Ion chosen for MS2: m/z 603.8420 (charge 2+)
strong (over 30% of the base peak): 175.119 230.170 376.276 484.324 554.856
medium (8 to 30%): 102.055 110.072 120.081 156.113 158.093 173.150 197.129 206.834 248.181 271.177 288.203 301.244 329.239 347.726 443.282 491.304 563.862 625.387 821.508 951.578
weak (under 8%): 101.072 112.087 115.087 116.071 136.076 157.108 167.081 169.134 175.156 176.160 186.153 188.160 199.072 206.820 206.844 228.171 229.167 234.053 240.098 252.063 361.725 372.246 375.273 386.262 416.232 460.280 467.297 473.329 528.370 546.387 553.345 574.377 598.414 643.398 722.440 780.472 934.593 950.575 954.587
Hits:
- [TMT6plex]-VNLS[Phospho]PVIR, probability 99%
PTMs: a TMT 6/10/11-plex tag on the N-terminus and phosphorylation on S4; Molecular formula: C48[13C]4H93N13[15N]O16P; Explained intensity: 54%; Cleavages seen: 5 of 7; Protein: Coiled-coil domain-containing protein 71 (CCDC71, Q8IV32); Location: 450-457; Organism: Homo sapiens; Neutral mass: 1205.669 Da; Residues whose order the peaks leave open: L3-S4, P5-V6
Peak assignments:
* 175.119 = y1
* 288.203 = y2
* 484.324 = y4
* 329.239 = b1
* 443.282 = b2
* 157.108 = y1-18
* 158.093 = y1-17
* 271.177 = y2-17
* 467.297 = y4-17
* 553.345 = y5-98
* 780.472 = y7-98
* 625.387 = b4-98
* 722.440 = b5-98
* 821.508 = b6-98
* 934.593 = b7-98
* 301.244 = a1
* 528.370 = a3
* 554.856 = precursor-98^2
* 112.087 = imm(R-17)
* 230.170 = tag ion

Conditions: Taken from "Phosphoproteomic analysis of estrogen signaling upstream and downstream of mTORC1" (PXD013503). Sample origin: Homo sapiens. Sample conditions: strain: MCF-7; material: cells; mixed conditions: estrogen; estrogen plus rapamycin. Mass spectrometer used: Q Exactive.